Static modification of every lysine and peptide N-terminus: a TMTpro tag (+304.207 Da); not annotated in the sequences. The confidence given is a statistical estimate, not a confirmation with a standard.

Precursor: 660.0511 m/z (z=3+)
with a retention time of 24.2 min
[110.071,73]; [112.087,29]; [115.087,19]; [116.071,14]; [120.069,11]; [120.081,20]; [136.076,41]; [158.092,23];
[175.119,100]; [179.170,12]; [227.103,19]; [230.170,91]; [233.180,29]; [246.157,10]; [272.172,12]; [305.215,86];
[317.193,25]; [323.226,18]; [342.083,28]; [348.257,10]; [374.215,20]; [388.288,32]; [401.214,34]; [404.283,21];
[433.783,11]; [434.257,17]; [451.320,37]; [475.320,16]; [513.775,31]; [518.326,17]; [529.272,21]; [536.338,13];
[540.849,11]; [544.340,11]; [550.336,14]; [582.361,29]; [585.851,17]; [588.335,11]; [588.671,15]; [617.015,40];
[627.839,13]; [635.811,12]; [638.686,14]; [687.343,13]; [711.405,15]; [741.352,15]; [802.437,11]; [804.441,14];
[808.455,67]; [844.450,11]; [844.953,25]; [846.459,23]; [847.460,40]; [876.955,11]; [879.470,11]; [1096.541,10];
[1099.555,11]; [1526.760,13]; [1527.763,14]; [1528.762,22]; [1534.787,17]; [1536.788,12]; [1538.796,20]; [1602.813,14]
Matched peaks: y1 +K (451.320), y2 +M (582.361), y3 +E (711.405), y4 +P (808.455), b5^2 (550.336), b6^2 +A (585.851), intact tag (305.215)
First choice: KSSSTAPEMK
Estimated probability: 0.90
Modified residues: only the fixed ones
Theoretical neutral mass: 1977.1386 Da
Cleavages seen: 5 of 9
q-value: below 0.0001
Protein's organism: Homo sapiens

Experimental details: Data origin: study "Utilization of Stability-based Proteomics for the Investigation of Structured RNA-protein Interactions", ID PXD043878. The analysed material came from Homo sapiens. enzyme=trypsin. Data were collected with HCD fragmentation on Orbitrap Exploris 480.